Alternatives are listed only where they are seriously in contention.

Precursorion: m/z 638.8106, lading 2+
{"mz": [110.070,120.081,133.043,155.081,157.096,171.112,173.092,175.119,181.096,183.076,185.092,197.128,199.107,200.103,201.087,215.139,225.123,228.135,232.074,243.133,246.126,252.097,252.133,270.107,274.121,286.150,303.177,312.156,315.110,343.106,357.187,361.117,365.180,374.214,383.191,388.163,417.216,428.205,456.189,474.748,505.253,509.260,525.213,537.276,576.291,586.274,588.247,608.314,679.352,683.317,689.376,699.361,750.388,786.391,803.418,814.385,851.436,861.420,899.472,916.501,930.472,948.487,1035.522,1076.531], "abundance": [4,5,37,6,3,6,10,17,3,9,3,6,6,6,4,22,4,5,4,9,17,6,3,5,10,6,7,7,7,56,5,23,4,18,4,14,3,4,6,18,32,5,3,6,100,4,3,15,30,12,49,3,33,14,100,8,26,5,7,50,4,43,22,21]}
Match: EAC[Carbamidomethyl]LNIAMAQR
Probability: 99%
PTMs: carbamidomethylation on C3
Elemental formula: C51H89N17O17S2
Precursor error: +0.2 ppm
Explained intensity: 65%
Cleavages seen: 9 of 10
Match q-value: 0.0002
Observed mass: 1275.607 Da
Stretches of unproven order: E1-A2
Fragment assignments: 576.291 is y5; 803.418 is y7; 343.106 is b3-18; 916.501 is y8; 689.376 is y6; 133.043 is C(cam) immonium; 505.253 is y4; 361.117 is b3; 1076.531 is y9; 374.214 is y3; 246.126 is internal C[Carbamidomethyl]L-28; 175.119 is y1; 388.163 is internal C[Carbamidomethyl]LN; 786.391 is y7-17; 683.317 is b6-18; 274.121 is internal C[Carbamidomethyl]L; 173.092 is a2; 183.076 is b2-18; 899.472 is y8-17; 303.177 is y2; 200.103 is internal AQ; 286.150 is y2-17; 456.189 is b4-18; 357.187 is y3-17; 228.135 is internal LN; 201.087 is b2; 232.074 is internal AC[Carbamidomethyl]; 588.247 is b5

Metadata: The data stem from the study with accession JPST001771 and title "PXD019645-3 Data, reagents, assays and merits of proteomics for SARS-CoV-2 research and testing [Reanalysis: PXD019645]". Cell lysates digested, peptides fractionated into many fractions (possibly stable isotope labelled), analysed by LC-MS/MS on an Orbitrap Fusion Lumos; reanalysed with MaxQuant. Recorded for this sample: material: cells. Proteins were proteolysed with trypsin. For these measurements the instrument was Orbitrap Fusion Lumos.